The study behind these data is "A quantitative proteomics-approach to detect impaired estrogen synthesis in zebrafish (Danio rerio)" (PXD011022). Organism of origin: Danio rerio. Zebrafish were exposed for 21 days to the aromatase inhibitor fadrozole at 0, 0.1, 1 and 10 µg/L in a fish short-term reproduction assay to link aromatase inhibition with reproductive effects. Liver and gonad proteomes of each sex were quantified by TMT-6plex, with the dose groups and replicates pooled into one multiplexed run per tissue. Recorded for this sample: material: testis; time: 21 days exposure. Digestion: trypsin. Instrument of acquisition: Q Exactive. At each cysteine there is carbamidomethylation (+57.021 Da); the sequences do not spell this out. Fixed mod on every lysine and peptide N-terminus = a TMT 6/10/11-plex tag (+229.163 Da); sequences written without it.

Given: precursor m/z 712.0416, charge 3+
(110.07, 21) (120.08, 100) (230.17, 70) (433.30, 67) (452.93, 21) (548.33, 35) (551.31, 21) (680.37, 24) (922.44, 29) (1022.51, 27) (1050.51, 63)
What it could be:
1. YASAGADGQIFLYDGK (fairly confident, 90%)
Modifications: only the fixed ones
Chemical formula: C92[13C]8H150N20[15N]2O29
Monoisotopic mass: 2133.1148 Da
Precursor mass error: -5.5 ppm
Intensity explained: 80%
Protein: WD repeat domain 1 (wdr1, Q7ZVQ3)
Taxon: Danio rerio
Order not shown by the fragments: Y1-S3, A4-Q9, I10-Y13, G15-K16
Peak labels: immonium F = 120.08, whole tag = 230.17, y2+ = 433.30, y3+ = 548.33, b3+ = 551.31, a9+ = 1022.51, b9+ = 1050.51